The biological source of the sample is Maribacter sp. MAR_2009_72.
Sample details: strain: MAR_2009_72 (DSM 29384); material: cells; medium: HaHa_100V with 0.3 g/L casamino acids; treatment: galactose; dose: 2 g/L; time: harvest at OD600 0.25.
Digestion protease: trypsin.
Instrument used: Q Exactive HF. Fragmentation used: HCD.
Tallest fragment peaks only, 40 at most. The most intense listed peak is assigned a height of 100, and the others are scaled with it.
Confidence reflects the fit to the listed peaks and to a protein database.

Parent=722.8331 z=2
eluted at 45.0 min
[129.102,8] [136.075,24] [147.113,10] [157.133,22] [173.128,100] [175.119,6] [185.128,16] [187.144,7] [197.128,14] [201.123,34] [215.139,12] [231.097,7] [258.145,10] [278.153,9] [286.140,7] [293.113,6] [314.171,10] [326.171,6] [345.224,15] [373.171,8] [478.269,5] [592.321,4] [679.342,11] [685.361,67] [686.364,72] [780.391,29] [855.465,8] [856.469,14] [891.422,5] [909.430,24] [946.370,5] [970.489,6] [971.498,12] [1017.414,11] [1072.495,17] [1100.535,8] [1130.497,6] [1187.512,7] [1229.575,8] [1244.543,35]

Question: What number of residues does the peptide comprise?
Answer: The peptide has 13 residues.

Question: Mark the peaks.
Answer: 147.113: y(1), 278.153: y(2), 478.269: y(4), 679.342: y(6), 780.391: y(7), 909.430: y(8), 1072.495: y(9), 1187.512: y(10), 1244.543: y(11), 201.123: b(2), 258.145: b(3), 373.171: b(4), 129.102: y(1)-H2O, 891.422: y(8)-H2O, 173.128: a(2), 231.097: internal ET, 286.140: internal LGD, 293.113: internal YE, 136.075: imm Y

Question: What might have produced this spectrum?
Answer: SLGDYETSNSIMK
How sure: confident, 99%
Other possibilities: none in contention
Apparently also in the isolation window: LTEEDGLPAGDLGR, charge 2, m/z 721.86; its peaks: 175.119: y(1), 215.139: b(2), 345.224: y(3), 685.361: y(7), 855.465: y(9), 970.489: y(10)